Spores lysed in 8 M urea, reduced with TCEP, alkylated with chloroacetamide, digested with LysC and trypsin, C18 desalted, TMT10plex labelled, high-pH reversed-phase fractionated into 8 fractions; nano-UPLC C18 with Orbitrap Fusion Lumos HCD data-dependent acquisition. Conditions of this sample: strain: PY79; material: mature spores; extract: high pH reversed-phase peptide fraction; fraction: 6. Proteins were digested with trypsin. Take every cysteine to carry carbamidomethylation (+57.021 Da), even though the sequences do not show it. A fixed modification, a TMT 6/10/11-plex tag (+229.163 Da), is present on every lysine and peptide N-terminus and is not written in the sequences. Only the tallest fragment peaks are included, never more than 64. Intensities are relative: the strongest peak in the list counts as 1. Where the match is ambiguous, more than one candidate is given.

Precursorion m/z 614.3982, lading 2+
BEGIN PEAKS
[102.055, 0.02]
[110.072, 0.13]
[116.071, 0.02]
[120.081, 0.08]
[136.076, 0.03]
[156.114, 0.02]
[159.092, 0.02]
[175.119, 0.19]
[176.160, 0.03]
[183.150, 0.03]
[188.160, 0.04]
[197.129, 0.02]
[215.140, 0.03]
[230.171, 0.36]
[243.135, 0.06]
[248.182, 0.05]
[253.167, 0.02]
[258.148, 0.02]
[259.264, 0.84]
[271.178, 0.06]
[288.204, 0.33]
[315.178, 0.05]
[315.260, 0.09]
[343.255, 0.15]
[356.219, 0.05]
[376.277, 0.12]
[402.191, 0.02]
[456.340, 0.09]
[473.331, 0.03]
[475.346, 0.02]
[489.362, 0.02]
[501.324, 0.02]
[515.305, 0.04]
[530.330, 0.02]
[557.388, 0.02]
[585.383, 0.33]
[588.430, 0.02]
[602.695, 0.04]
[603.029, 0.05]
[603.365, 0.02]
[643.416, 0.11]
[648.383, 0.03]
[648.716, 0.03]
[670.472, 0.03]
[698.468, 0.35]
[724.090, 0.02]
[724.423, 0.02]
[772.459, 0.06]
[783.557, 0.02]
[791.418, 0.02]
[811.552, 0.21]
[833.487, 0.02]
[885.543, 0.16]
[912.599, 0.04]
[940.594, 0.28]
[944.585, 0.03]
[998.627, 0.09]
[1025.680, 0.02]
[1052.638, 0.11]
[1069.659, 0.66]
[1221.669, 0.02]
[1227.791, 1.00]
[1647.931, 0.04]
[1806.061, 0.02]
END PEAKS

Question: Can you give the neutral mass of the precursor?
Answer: Take the m/z, subtract 1.00728, multiply what remains by 2, and you get 1226.782 Da.

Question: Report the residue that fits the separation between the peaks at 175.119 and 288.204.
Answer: Gap of 113.085 observed, consistent with residue mass 113.084 for leucine or isoleucine (L/I).

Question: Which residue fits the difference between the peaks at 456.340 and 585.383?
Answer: The match is glutamate (E): gap 129.043, residue mass 129.043.

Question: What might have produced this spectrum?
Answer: LLELLELR
Probability: 99%

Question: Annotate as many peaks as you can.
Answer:
175.119 y(1) +R
288.204 y(2) +L
530.330 y(4) +LE
643.416 y(5) +L
772.459 y(6) +E
885.543 y(7) +L
343.255 b(1) +L
456.340 b(2) +L
585.383 b(3) +E
698.468 b(4) +L
811.552 b(5) +L
940.594 b(6) +E
271.178 y(2)-NH3
315.260 a(1)
557.388 a(3)
670.472 a(4)
783.557 a(5)
912.599 a(6)
1227.791 precursor
356.219 internal-LEL
102.055 imm E
230.171 intact tag

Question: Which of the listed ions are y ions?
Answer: y1, y2, y4, y5, y6 and y7.

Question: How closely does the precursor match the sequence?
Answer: Compared with the calculated m/z (614.3973), the error amounts to +1.4 ppm.

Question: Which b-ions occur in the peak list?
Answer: b1, b2, b3, b4, b5 and b6.